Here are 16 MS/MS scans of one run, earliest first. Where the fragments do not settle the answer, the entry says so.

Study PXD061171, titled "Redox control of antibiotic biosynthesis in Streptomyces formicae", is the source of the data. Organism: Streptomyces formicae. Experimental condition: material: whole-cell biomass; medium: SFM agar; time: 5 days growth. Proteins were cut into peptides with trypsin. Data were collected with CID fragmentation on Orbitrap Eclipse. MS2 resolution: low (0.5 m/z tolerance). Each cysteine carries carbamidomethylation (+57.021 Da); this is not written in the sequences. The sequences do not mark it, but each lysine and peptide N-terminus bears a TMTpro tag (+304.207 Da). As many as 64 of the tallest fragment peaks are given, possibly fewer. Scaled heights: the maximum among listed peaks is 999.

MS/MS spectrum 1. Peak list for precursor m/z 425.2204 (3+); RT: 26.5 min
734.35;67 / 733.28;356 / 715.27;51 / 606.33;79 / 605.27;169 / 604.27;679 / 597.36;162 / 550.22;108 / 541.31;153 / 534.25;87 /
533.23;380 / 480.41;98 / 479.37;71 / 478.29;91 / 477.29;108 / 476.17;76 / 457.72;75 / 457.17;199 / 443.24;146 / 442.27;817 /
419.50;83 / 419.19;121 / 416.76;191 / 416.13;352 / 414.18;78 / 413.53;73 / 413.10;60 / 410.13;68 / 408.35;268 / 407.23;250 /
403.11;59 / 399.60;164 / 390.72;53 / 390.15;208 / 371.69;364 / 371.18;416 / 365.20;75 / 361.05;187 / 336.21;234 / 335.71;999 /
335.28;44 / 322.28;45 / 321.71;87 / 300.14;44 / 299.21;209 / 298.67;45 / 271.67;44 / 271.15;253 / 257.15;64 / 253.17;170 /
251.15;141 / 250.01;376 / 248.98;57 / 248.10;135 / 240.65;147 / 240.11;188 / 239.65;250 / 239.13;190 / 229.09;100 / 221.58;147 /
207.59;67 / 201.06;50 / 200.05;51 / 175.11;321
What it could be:
  HVEAGN(deam)GER, probability 99%
Marked peaks: y1+ at 175.11, b2++ at 271.15, b3++ at 335.71, y3+ at 361.05, b4++ at 371.18, b5-H2O++ at 390.72, a1+ at 414.18, y8++ at 416.76, prec-H2O+++ at 419.19, b1+ at 442.27, b1+ iso1 at 443.24, b6++ at 457.17, y4+ at 476.17, y5+ at 533.23, y5+ iso1 at 534.25, b2+ at 541.31, b8++ at 550.22, y6+ at 604.27, y6+ iso1 at 605.27, y7-H2O+ at 715.27, y7+ at 733.28, y7+ iso1 at 734.35

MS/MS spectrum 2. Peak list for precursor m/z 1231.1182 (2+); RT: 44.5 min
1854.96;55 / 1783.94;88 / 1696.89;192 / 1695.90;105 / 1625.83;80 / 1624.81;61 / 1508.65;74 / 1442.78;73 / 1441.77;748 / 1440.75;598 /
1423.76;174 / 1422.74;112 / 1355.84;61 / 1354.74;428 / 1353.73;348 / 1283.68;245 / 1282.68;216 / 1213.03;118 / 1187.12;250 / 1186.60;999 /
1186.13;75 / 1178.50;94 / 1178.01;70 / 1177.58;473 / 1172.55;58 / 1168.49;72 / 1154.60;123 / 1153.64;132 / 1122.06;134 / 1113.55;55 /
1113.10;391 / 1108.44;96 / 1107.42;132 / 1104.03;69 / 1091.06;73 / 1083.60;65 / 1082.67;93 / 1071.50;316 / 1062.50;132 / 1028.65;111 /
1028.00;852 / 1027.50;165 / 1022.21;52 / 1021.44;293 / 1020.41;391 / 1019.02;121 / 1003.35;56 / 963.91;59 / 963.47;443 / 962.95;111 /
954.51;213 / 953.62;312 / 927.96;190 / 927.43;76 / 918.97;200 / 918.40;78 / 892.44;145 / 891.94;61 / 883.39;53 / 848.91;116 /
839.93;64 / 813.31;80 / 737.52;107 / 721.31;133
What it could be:
  KTDEAEASPSASAAESTEA picked at isotope +1, probability 99%
Marked peaks: b1+ at 737.52, b12++ at 891.94, b13++ at 927.43, b3+ at 953.62, b3+ iso1 at 954.51, b14++ at 963.47, y11+ at 1020.41, y11+ iso1 at 1021.44, b15++ at 1028.00, b16++ at 1071.50, b4+ at 1082.67, b4+ iso1 at 1083.60, y12+ at 1107.42, y12+ iso1 at 1108.44, b5+ at 1153.64, y13+ at 1178.50, b18++ at 1186.13, b6+ at 1282.68, b7+ at 1353.73, b8-H2O+ at 1422.74, b8-NH3+ at 1423.76, b8+ at 1440.75, b10+ at 1624.81, b11+ at 1695.90

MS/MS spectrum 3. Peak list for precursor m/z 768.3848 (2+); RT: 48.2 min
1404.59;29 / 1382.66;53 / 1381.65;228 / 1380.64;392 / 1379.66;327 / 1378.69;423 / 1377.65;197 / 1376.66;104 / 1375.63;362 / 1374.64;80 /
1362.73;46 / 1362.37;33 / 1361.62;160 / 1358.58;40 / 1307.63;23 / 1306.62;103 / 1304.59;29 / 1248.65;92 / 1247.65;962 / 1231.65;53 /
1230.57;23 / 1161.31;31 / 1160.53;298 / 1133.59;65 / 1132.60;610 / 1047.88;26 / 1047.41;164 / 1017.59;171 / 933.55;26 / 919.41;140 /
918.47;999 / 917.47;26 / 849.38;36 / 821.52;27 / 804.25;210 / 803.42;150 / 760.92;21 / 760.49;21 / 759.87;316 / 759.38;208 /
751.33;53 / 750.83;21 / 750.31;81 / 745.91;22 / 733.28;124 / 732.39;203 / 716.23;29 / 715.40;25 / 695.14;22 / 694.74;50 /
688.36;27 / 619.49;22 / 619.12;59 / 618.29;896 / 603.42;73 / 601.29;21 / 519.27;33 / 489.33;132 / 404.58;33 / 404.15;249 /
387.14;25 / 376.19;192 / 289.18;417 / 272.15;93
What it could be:
  ALNEADVDN(deam)NR, probability 99%
Marked peaks: y2-NH3+ at 272.15, y2+ at 289.18, b1+ at 376.19, y3-NH3+ at 387.14, y3+ at 404.15, b2+ at 489.33, y4+ at 519.27, y5-NH3+ at 601.29, b3+ at 603.42, y5+ at 618.29, y5+ iso1 at 619.12, b4-NH3+ at 715.40, y6-NH3+ at 716.23, b4+ at 732.39, y6+ at 733.28, prec-H2O++ at 759.38, b5+ at 803.42, y7+ at 804.25, b6+ at 918.47, b6+ iso1 at 919.41, b7+ at 1017.59, y9+ at 1047.41, b8+ at 1132.60, b8+ iso1 at 1133.59, y10+ at 1160.53, b9-NH3+ at 1230.57, b9+ at 1247.65, b9+ iso1 at 1248.65, b10+ at 1361.62

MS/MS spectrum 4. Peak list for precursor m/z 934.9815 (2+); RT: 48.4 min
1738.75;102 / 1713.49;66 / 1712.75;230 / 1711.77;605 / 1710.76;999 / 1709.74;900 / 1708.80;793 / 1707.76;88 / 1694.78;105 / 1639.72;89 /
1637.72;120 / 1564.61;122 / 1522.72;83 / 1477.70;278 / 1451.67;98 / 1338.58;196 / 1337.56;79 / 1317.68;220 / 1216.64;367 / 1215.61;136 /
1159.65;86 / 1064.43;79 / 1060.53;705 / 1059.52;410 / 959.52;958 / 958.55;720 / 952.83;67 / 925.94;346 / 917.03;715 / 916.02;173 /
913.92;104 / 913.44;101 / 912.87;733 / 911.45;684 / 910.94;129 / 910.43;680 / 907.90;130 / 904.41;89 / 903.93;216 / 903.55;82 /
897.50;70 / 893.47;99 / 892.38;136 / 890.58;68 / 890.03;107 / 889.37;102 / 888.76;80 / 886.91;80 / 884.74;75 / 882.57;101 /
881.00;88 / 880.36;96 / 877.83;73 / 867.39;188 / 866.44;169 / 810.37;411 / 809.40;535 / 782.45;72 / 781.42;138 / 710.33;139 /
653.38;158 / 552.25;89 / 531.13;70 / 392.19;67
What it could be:
  SCTGVTPGGSEIATAR picked at isotope +1, probability 99%
Marked peaks: b1+ at 392.19, y5+ at 531.13, b2+ at 552.25, b3+ at 653.38, b4+ at 710.33, a5+ at 781.42, b5+ at 809.40, b6-H2O+ at 892.38, b6-H2O+ iso1 at 893.47, b6+ at 910.43, prec-H2O++ at 925.94, y10+ at 958.55, y11+ at 1059.52, b8+ at 1064.43, y13+ at 1215.61, b11+ at 1337.56

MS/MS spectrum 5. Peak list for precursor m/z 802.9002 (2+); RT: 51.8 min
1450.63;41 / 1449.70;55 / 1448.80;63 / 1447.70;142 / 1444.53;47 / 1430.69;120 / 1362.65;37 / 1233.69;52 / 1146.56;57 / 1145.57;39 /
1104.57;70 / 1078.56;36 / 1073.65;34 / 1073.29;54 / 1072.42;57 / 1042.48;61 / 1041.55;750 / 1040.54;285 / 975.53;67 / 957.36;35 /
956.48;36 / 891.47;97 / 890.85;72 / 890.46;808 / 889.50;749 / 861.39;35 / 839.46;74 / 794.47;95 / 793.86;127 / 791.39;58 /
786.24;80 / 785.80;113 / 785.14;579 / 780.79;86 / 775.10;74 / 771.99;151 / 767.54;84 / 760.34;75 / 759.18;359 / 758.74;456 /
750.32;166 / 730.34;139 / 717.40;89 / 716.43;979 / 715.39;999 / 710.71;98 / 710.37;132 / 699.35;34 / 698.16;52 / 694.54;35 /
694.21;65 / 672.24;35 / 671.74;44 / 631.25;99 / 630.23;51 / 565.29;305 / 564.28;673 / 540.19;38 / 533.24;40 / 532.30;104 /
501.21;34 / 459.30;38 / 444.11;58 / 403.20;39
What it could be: unknown

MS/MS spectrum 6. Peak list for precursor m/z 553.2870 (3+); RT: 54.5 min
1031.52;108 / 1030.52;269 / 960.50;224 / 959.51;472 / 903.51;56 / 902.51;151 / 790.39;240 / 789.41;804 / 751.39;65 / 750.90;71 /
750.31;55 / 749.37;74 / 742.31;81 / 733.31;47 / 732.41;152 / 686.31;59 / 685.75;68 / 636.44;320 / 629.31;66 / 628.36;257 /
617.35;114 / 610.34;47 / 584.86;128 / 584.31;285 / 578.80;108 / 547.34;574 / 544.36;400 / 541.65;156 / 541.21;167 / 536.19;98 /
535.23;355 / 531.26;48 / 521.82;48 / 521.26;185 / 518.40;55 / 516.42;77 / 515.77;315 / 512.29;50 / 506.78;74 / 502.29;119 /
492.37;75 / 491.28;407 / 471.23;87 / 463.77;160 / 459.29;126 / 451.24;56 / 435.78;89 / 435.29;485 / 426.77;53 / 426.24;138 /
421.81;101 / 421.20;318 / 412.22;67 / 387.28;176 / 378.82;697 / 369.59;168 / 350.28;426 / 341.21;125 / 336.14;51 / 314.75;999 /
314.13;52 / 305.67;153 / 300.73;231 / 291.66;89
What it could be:
  AN(deam)HAGLGDDDVLR, probability 98%
Marked peaks: b3++ at 314.75, b4++ at 350.28, b5++ at 378.82, y3+ at 387.28, b6-H2O++ at 426.24, b6++ at 435.29, b7++ at 463.77, y9-H2O++ at 471.23, b2+ at 491.28, b2+ iso1 at 492.37, y4+ at 502.29, y10-H2O++ at 506.78, b8-H2O++ at 512.29, y10++ at 515.77, b8++ at 521.26, prec-H2O+++ at 547.34, b9++ at 578.80, y11++ at 584.31, b3-H2O+ at 610.34, y5+ at 617.35, b3+ at 628.36, b3+ iso1 at 629.31, b10++ at 636.44, b11++ at 685.75, y6+ at 732.41, y6+ iso1 at 733.31, b12++ at 742.31, y7+ at 789.41, y7+ iso1 at 790.39, y8+ at 902.51, y8+ iso1 at 903.51, y9+ at 959.51, y9+ iso1 at 960.50, y10+ at 1030.52, y10+ iso1 at 1031.52

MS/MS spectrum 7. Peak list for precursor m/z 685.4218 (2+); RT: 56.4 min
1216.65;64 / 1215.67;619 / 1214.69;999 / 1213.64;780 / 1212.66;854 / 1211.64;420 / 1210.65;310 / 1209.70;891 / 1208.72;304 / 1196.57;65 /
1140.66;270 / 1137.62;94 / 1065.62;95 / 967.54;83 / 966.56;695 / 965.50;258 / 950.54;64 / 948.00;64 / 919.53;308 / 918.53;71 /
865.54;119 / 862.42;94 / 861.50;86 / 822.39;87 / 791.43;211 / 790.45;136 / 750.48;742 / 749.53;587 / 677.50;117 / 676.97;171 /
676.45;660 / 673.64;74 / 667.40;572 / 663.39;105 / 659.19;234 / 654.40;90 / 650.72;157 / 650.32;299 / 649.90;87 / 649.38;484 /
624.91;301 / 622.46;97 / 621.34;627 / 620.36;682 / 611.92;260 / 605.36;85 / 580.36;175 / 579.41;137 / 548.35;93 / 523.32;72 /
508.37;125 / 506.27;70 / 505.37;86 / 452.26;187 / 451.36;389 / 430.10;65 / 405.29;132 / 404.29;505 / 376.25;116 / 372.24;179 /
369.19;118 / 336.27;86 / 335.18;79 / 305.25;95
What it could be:
  VTDGLQK picked at isotope +1, probability 98%
Marked peaks: a1+ at 376.25, b1+ at 404.29, b1+ iso1 at 405.29, y1+ at 451.36, b2+ at 505.37, y2+ at 579.41, b3+ at 620.36, y4+ at 749.53, b5+ at 790.45, b6+ at 918.53, y6+ at 965.50

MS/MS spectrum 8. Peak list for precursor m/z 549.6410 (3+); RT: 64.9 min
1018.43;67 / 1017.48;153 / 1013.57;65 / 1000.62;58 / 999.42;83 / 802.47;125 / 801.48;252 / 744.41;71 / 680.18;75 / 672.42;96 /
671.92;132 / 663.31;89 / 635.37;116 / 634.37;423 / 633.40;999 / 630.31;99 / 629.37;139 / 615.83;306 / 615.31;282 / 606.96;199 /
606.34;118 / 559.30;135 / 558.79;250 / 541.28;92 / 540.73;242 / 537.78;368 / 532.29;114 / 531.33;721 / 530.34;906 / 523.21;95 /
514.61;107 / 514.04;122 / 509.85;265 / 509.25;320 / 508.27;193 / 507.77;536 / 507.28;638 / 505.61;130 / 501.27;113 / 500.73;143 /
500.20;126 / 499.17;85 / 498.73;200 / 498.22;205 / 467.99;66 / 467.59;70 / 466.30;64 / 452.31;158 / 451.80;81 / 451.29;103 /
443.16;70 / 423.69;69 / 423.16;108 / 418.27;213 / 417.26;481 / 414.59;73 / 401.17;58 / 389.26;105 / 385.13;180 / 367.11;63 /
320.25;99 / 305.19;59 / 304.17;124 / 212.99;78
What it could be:
  LTNPDGDVIIER picked at isotope +1, probability 98%
Marked peaks: y2+ at 304.17, y7++ at 401.17, y3+ at 417.26, b6++ at 451.80, y9++ at 507.28, b7++ at 509.25, y4+ at 530.34, b8++ at 558.79, b9++ at 615.83, y5+ at 629.37, b3+ at 633.40, b3+ iso1 at 634.37, b10++ at 671.92, y6+ at 744.41, y7+ at 801.48, y7+ iso1 at 802.47, y9+ at 1013.57, b7+ at 1017.48, b7+ iso1 at 1018.43

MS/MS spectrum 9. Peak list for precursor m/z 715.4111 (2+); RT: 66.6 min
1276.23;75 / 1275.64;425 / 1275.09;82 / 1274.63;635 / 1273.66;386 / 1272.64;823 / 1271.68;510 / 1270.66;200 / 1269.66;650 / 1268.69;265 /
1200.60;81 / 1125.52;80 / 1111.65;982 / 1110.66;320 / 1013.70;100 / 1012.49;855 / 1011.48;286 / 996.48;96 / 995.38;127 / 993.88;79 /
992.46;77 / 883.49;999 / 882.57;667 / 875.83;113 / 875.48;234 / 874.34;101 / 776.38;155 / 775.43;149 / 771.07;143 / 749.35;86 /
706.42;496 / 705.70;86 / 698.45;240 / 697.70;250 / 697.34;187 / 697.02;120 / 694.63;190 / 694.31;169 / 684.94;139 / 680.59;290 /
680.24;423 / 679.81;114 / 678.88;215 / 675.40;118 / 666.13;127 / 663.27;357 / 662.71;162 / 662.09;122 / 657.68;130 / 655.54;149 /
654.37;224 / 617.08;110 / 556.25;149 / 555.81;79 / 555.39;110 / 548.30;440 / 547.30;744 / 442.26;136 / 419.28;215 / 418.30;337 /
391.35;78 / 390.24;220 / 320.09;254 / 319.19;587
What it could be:
  IHVLDLDSGR picked at isotope +1, probability 99%
Marked peaks: y3+ at 319.19, a1+ at 390.24, b1+ at 418.30, y5+ at 547.30, b2+ at 555.39, b7++ at 555.81, b3+ at 654.37, y7+ at 775.43, y8+ at 874.34, b5+ at 882.57, y9+ at 1011.48, b7+ at 1110.66

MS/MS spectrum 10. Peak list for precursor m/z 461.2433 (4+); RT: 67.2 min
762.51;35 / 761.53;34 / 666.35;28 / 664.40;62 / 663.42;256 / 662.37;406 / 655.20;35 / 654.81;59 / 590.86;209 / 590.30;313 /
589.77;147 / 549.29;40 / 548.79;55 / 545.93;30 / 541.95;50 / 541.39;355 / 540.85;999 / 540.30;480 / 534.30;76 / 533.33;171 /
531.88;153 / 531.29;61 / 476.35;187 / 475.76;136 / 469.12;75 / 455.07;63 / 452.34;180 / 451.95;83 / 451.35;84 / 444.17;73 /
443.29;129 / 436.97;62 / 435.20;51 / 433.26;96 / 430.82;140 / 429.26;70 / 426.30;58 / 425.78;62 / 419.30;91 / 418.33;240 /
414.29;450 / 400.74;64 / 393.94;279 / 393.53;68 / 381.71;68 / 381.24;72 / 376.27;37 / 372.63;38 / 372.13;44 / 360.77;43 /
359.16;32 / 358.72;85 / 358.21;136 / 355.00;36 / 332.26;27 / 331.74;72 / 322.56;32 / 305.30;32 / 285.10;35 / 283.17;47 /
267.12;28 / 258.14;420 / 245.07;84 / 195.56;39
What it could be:
  IDEVEFHPAWHR picked at isotope +2, probability 95%
Marked peaks: b1+ at 418.33, b1+ iso1 at 419.30, y7++ at 475.76, b2+ at 533.33, b2+ iso1 at 534.30, y8++ at 540.30, y9++ at 590.30, b3+ at 662.37, y5+ at 666.35, b4+ at 761.53

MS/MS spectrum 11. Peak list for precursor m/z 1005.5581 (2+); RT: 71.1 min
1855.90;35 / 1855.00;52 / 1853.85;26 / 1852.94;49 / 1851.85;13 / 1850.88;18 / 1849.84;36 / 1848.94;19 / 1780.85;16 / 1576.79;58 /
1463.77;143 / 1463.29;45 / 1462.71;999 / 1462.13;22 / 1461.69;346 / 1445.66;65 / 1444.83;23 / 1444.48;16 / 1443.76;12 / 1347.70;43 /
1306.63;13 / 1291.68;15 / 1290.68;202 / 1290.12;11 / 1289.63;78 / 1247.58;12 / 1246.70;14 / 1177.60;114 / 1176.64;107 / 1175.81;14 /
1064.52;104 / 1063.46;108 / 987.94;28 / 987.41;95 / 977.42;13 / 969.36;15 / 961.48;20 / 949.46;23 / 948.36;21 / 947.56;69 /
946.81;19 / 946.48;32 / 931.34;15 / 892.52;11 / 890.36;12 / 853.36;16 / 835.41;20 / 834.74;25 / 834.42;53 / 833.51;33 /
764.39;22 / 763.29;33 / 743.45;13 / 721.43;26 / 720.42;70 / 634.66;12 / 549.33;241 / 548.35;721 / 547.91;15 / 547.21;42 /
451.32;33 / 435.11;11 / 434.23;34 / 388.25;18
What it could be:
  EISEANDILGDPK picked at isotope +1, probability 55%
  EISEAN(deam)DILGDPK, probability 40%
The extra dalton could be deamidation or an isotope peak.
Marked peaks for the first candidate: y1+ at 451.32, b2+ at 547.21, y2+ at 548.35, y2+ iso1 at 549.33, y4+ at 720.42, y4+ iso1 at 721.43, b4+ at 763.29, y5+ at 833.51, b5+ at 834.42, y6+ at 946.48, b7+ at 1063.46, b8+ at 1176.64, b9+ at 1289.63, y11-NH3+ at 1445.66, b11+ at 1461.69, y11+ at 1462.71

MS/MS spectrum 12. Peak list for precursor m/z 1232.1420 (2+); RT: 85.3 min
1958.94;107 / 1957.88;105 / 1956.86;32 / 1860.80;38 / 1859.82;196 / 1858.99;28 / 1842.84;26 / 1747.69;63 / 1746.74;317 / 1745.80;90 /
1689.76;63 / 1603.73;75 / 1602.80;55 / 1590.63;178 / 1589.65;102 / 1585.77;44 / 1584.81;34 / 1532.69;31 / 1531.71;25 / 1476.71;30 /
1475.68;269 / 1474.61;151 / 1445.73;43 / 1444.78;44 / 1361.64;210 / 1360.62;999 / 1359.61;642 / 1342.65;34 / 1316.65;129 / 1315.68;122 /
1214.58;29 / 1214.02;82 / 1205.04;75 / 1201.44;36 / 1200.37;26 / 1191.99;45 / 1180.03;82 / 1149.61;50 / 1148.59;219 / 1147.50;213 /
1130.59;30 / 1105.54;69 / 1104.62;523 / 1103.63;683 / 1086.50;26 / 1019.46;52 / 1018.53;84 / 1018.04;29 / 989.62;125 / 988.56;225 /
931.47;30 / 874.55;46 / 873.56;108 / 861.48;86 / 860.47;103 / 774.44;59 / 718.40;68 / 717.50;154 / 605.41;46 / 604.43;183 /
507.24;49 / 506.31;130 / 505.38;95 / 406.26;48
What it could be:
  TVVLGVDDPDESAPAADFALR picked at isotope +1, probability 99%
Marked peaks: b1+ at 406.26, b2+ at 505.38, y4+ at 506.31, y4+ iso1 at 507.24, b3+ at 604.43, b3+ iso1 at 605.41, b4+ at 717.50, b4+ iso1 at 718.40, b5+ at 774.44, y8+ at 860.47, b6+ at 873.56, b6+ iso1 at 874.55, y9+ at 931.47, b7+ at 988.56, b7+ iso1 at 989.62, y10+ at 1018.53, y10+ iso1 at 1019.46, b8+ at 1103.63, b8+ iso1 at 1104.62, y11-NH3+ at 1130.59, y11+ at 1147.50, b10+ at 1315.68, y13-NH3+ at 1342.65, y13+ at 1359.61, b11+ at 1444.78, b11+ iso1 at 1445.73, y14+ at 1474.61, b12+ at 1531.71, b13-H2O+ at 1584.81, b13-NH3+ at 1585.77, y15+ at 1589.65, b13+ at 1602.80, y17+ at 1745.80, y18+ at 1858.99, b17+ at 1956.86, y19+ at 1957.88, y19+ iso1 at 1958.94

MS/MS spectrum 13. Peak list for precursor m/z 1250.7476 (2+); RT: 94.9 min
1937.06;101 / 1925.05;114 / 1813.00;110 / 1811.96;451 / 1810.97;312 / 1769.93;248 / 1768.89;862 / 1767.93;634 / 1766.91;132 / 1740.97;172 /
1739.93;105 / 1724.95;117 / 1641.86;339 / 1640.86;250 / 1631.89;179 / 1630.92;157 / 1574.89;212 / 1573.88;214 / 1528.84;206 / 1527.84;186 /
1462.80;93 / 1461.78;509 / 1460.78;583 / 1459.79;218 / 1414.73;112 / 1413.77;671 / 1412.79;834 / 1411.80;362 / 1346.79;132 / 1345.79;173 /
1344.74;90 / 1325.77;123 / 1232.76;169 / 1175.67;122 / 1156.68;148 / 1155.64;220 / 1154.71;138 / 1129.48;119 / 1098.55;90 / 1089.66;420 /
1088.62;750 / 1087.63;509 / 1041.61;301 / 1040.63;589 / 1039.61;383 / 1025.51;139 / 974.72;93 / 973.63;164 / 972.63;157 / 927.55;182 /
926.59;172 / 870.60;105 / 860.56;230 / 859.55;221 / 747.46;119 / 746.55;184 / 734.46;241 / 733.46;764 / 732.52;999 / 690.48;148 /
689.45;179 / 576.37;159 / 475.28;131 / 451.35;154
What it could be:
  GITIGILDSGIDLGHPALK picked at isotope +2, probability 99%
Marked peaks: y1+ at 451.35, b2+ at 475.28, b3+ at 576.37, b4+ at 689.45, y4+ at 732.52, b5+ at 746.55, b6+ at 859.55, y6+ at 926.59, b7+ at 972.63, y7+ at 1039.61, b8+ at 1087.63, y8+ at 1154.71, b11+ at 1344.74, y11+ at 1411.80, b12+ at 1459.79, b15+ at 1766.91

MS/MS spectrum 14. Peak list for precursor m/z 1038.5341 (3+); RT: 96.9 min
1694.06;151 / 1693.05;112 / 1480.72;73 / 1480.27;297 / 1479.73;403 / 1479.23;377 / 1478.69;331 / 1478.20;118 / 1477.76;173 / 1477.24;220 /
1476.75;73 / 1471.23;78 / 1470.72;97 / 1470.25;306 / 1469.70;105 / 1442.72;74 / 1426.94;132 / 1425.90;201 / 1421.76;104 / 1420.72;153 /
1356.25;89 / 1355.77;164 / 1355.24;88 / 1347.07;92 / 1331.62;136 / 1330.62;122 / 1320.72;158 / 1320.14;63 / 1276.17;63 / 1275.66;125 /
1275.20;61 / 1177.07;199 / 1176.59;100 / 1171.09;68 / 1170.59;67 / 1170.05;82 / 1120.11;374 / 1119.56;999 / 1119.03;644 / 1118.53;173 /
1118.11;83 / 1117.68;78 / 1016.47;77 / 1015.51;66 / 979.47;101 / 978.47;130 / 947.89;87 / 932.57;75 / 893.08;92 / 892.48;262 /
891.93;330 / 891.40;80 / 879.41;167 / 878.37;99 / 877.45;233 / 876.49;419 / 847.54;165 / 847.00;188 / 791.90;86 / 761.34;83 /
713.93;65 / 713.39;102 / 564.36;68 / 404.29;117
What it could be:
  VQNDDPLEDAEPVRVDELVAEAIDR picked at isotope +2, probability 80%
Marked peaks: b1+ at 404.29, y19+++ at 713.93, b4+ at 761.34, y14++ at 791.90, y15-H2O++ at 847.00, b5+ at 876.49, b5+ iso1 at 877.45, y16++ at 891.93, y9+ at 1015.51, y20++ at 1119.03, b18++ at 1170.05, y21++ at 1176.59, b21++ at 1320.14, b9+ at 1330.62, b24++ at 1469.70

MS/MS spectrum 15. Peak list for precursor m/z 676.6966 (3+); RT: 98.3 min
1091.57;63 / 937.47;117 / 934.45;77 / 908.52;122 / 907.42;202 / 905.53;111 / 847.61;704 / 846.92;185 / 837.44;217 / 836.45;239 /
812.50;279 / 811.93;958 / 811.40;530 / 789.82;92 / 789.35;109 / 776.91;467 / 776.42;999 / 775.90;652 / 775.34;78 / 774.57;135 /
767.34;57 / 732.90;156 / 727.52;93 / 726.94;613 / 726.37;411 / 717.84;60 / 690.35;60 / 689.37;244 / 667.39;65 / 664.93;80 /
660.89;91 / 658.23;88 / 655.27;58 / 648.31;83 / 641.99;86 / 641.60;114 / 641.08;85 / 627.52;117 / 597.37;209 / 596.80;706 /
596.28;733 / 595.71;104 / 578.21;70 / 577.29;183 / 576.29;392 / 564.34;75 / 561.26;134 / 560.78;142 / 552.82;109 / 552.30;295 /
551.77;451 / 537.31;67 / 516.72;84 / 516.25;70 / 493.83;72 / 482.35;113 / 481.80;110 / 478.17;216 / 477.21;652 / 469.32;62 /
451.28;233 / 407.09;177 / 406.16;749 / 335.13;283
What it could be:
  VADIAMGSAAFLVAACR picked at isotope +1, probability 99%
Marked peaks: y2+ at 335.13, y3+ at 406.16, y3+ iso1 at 407.09, y4+ at 477.21, y4+ iso1 at 478.17, b8-H2O++ at 516.25, b9-H2O++ at 551.77, b9++ at 560.78, y5+ at 576.29, y5+ iso1 at 577.29, b10++ at 596.28, y12++ at 627.52, b11-H2O++ at 660.89, y6+ at 689.37, y6+ iso1 at 690.35, b12++ at 726.37, b5+ at 774.57, b13++ at 776.42, b14++ at 811.93, y7+ at 836.45, b15++ at 846.92, b6+ at 905.53, y8+ at 907.42, y8+ iso1 at 908.52, a7+ at 934.45

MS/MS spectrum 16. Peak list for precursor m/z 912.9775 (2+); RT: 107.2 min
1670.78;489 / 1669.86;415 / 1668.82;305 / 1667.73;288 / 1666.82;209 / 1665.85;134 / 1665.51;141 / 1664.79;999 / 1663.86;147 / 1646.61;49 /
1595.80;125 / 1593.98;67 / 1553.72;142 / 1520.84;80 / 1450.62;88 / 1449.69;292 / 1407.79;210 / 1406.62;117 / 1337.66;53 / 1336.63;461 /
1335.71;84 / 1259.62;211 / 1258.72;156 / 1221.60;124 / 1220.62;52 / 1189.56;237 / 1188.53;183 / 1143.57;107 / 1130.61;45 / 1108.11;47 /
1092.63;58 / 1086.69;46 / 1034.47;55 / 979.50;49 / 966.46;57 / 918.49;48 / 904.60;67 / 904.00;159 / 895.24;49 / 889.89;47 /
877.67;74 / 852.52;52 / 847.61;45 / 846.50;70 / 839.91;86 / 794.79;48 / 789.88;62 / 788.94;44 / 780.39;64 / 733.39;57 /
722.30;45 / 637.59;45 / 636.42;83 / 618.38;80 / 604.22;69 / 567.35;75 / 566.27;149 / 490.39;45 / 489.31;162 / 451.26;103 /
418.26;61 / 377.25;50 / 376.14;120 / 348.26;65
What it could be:
  ALFGSWYEFFPR picked at isotope +1, probability 75%
Marked peaks: a1+ at 348.26, b1+ at 376.14, b2+ at 489.31, b2+ iso1 at 490.39, y4+ at 566.27, y4+ iso1 at 567.35, b3-H2O+ at 618.38, b3+ at 636.42, b3+ iso1 at 637.59, b5+ at 780.39, b6+ at 966.46, y9+ at 1188.53, b8+ at 1258.72, y10+ at 1335.71